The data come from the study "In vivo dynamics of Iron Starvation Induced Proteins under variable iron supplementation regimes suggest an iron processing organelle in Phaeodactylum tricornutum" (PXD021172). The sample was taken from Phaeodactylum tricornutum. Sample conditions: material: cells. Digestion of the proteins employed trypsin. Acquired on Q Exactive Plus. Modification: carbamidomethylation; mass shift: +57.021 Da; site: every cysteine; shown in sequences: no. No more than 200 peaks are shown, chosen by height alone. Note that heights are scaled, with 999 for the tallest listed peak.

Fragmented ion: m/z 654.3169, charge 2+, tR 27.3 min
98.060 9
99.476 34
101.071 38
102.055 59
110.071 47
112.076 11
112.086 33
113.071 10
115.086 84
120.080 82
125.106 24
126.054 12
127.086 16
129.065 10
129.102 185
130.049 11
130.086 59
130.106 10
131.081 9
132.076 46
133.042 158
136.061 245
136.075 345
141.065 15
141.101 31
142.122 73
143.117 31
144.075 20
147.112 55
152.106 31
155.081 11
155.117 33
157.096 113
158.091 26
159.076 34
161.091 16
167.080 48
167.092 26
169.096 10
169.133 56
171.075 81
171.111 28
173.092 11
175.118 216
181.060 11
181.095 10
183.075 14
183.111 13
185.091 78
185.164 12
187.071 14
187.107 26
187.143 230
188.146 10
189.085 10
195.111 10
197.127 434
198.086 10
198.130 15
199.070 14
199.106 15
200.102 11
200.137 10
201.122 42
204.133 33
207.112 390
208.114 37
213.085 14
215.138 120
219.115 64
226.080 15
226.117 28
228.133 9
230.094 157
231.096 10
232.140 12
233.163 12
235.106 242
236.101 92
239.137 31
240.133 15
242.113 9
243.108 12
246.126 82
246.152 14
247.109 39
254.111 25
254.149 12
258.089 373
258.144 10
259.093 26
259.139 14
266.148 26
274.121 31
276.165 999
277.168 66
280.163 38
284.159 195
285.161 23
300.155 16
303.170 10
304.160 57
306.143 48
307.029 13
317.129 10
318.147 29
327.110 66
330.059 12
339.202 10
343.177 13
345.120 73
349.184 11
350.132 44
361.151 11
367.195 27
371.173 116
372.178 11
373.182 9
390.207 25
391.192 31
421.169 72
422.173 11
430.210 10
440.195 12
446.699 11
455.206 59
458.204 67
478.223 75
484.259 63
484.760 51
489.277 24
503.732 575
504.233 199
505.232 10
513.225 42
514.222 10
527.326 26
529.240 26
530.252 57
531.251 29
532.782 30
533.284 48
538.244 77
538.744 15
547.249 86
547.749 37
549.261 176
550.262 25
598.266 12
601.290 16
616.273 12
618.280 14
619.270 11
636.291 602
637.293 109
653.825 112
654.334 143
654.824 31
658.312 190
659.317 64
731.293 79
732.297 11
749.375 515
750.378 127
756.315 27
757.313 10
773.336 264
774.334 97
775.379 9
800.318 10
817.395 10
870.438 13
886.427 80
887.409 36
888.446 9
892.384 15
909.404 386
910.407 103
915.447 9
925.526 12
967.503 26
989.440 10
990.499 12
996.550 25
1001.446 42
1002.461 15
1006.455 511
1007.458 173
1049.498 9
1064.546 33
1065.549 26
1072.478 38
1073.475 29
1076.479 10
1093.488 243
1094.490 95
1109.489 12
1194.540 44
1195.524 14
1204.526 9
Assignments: imm R-NH3 (112.09), SA-CO internal (131.08), imm C(cam) (133.04), SA-H2O internal (141.07), SP-CO internal (157.10), y1-NH3+ (158.09), SA internal (159.08), TS-CO internal (161.09), SP-H2O internal (167.08), TS-H2O internal (171.08), y1+ (175.12), LS-H2O internal (183.11), SP internal (185.09), a2+ (187.14), a2+ isotope (188.15), TS internal (189.09), b2-H2O+ (197.13), b2-H2O+ isotope (198.13), LS internal (201.12), b2+ (215.14), PC-CO internal (230.09), PC-CO internal isotope (231.10), CL-CO internal (246.13), PC internal (258.09), PC internal isotope (259.09), y2-NH3+ (259.14), CL internal (274.12), y2+ (276.17), y2+ isotope (277.17), b3-H2O+ (284.16), b3-H2O+ isotope (285.16), SPC-H2O internal (327.11), SPC internal (345.12), CLS internal (361.15), PCL internal (371.17), PCL internal isotope (372.18), y3-H2O+ (373.18), y3+ (391.19), y8++ (455.21), SPCL internal (458.20), y4+ (478.22), y9++ (503.73), y9++ isotope (504.23), PCLSA internal (529.24), y10-H2O++ (538.24), y10-H2O++ isotope (538.74), y10++ (547.25), y10++ isotope (547.75), y5+ (549.26), y5+ isotope (550.26), PCLSAS internal (616.27), y6-H2O+ (618.28), y6-NH3+ (619.27), y6+ (636.29), y6+ isotope (637.29), y7+ (749.38), y7+ isotope (750.38), y8-NH3+ (892.38), y8+ (909.40), y8+ isotope (910.41), y9+ (1006.46), y9+ isotope (1007.46), y10+ (1093.49), y10+ isotope (1094.49), y11+ (1194.54)
Best hit: LTSPCLSASDTR (very high)
Molecular formula: C52H90N16O21S | Precursor mass error: +0.4 ppm